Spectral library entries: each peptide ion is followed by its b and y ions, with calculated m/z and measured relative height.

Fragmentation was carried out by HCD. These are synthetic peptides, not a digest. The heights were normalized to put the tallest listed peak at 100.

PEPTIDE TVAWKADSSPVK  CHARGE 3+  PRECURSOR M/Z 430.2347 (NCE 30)
147.113 56 y1
201.123 44 b2
246.181 9 y2
272.160 4 b3
343.234 39 y3
416.232 64 y8++
509.272 30 y9++
517.298 26 y5
544.790 80 y10++
586.335 3 b5
594.325 13 y11++
632.325 26 y6
703.362 100 y7
831.457 74 y8
1017.536 4 y9

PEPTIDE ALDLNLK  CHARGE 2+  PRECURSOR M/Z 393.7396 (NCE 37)
147.113 63 y1
185.128 33 b2
260.197 100 y2
300.155 7 b3
358.221 8 y6++
374.240 64 y3
487.324 44 y4
602.351 72 y5
715.435 6 y6

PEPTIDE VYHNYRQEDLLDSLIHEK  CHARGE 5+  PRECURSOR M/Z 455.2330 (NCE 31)
147.113 7 y1
207.111 2 y3++
263.139 3 b2
263.653 3 y4++
276.155 12 y2
318.847 2 y8+++
320.195 5 y5++
363.711 14 y6++
400.198 14 b3
402.516 4 b9+++
413.214 46 y3
417.206 2 b6++
421.224 21 y7++
440.211 1 b10+++
477.766 6 y8++
481.236 4 b7++
514.241 4 b4
526.298 39 y4
545.757 6 b8++
603.270 100 b9++
639.382 17 y5
659.812 12 b10++
677.304 2 b5
716.354 1 b11++
726.414 15 y6
773.868 2 b12++
841.441 16 y7
954.525 1 y8
1205.533 5 b9

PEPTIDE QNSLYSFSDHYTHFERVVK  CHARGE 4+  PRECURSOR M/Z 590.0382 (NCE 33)
147.113 32 y1
173.128 47 y3++
243.109 12 b2
246.181 6 y2
389.235 7 y6++
439.235 9 y10+++
457.764 8 y7++
506.588 15 y12+++
508.288 8 y8++
555.611 31 y13+++
584.622 55 y14+++
589.819 63 y9++
630.393 16 y5
638.976 9 y15+++
658.349 47 y10++
715.862 30 y11++
759.378 82 y12++
777.462 30 y6
832.913 69 y13++
876.429 100 y14++
914.521 18 y7
957.960 33 y15++
1014.502 6 y16++
1015.568 23 y8
1178.632 8 y9

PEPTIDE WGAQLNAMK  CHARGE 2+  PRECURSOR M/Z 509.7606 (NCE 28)
147.113 64 y1
244.108 21 b2
278.153 12 y2
315.145 11 b3
349.190 9 y3
463.233 19 y4
576.317 29 y5
704.376 22 y6
741.368 33 b7
775.413 33 y7
832.435 100 y8

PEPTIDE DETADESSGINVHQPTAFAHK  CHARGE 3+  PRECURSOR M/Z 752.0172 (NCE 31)
147.113 14 y1
245.077 100 b2
284.172 20 y2
346.124 31 b3
355.209 16 y3
417.162 8 b4
502.277 7 y4
518.770 7 y9++
625.325 18 y11++
710.378 14 y13++
753.894 20 y14++
771.415 53 y7
797.410 21 y15++
861.932 11 y16++
919.445 35 y17++
954.964 11 y18++
1005.487 14 y19++
1036.532 19 y9